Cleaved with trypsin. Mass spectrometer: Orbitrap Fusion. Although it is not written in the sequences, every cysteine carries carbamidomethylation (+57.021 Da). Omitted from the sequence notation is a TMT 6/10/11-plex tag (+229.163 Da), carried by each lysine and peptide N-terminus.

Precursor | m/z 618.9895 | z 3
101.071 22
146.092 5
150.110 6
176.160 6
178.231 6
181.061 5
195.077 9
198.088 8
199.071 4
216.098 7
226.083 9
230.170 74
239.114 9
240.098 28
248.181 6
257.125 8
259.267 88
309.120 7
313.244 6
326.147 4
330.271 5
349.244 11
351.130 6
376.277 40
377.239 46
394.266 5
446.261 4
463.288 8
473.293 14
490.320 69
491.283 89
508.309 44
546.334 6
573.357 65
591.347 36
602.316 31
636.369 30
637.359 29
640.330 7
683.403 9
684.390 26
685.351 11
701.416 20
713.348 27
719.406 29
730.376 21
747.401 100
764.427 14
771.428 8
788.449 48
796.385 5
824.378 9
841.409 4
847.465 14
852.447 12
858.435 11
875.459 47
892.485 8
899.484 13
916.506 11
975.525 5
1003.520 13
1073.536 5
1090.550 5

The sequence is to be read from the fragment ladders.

Since the precursor at m/z 618.9895 has charge 3+, its neutral mass is 1853.947 Da.

For the y series, read from the C-terminus and start from water plus a proton (19.018):
y1 376.277: +357.259 = K(+229.16)
y2 490.320: +114.043 = N
y3 637.359: +147.039 = M(+15.99)
y5 852.447: +215.088 = a gap consistent with N + T, or Q + S
Delta mass, final y ion to intact peptide (MH+): 1002.51 = an unresolved gap

b ladder, read from the N-terminal end, beginning with a proton (1.007):
b1 377.239: +376.232 = F with the terminal +229.16
b2 491.283: +114.044 = N
b4 747.401: +256.118 = perhaps Q + Q
b5 875.459: +128.058 = Q
b6 1003.520: +128.061 = Q
b7 1090.550: +87.030 = S

Across the two ladders, b 1090.550 to the complement of y 637.359: 128.05 = Q

The steps fix FN[256.118]QQSQM[Oxidation]NK, where a mass stands for residues that they leave open.

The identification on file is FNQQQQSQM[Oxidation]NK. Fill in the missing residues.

256.118 Da is QQ, whose residues add up to 256.117.
The peptide's calculated mass is 1853.946 Da.

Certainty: very high
Interpreted peaks:
376.277 y(1)
490.320 y(2)
637.359 y(3)
852.447 y(5)
377.239 b(1)
491.283 b(2)
747.401 b(4)
875.459 b(5)
1003.520 b(6)
1090.550 b(7)
473.293 y(2)-17
573.357 y(3)-64
701.416 y(4)-64
788.449 y(5)-64
916.506 y(6)-64
602.316 b(3)-17
730.376 b(4)-17
858.435 b(5)-17
349.244 a(1)
463.288 a(2)
591.347 a(3)
719.406 a(4)
847.465 a(5)
975.525 a(6)
198.088 int QS-18
216.098 int QS
257.125 int QQ
101.071 imm Q
230.170 tag ion